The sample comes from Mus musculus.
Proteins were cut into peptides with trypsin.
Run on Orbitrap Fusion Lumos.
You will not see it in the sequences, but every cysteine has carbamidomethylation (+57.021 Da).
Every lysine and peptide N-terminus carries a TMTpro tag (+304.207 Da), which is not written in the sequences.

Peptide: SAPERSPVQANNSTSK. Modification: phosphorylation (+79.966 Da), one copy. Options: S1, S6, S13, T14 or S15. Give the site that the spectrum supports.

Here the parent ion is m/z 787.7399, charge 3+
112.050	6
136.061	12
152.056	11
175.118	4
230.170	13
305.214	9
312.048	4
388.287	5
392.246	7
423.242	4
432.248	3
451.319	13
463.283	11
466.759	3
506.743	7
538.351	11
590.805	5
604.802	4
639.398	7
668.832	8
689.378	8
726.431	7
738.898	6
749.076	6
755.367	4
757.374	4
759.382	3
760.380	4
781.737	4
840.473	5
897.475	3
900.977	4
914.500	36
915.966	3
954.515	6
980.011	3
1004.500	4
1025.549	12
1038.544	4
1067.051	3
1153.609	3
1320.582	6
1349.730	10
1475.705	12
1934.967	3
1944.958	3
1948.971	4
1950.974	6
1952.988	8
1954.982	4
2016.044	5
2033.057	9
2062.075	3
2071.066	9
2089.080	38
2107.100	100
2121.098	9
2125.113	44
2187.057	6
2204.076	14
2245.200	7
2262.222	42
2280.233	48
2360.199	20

Site = S6; peptide = SAPERS[+79.9663]PVQANNSTSK. S6 fits b1 at 392.246, b2 at 463.283 and b4 at 689.378; the alternative, S1, fails to. Putting the modification on S6 matches b9²⁺ at 668.832, y7 at 1025.549 and y10 at 1349.730; putting it on S13 does not. The ions b9²⁺ at 668.832, y7 at 1025.549 and y10 at 1349.730 fit S6 and not T14.

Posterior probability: 0.99
Interpreted peaks: whole tag 305.214; b1 392.246; b5²⁺ 423.242; y1 451.319; b2 463.283; b6²⁺ 506.743; y2 538.351; b8²⁺ 604.802; y3 639.398; b9²⁺ 668.832; b4 689.378; y4 726.431; prec-H2O³⁺ 781.737; y5 840.473; y14-H3PO4²⁺ 900.977; b6-H3PO4 914.500; y6 954.515; y7 1025.549; y8 1153.609; y10 1349.730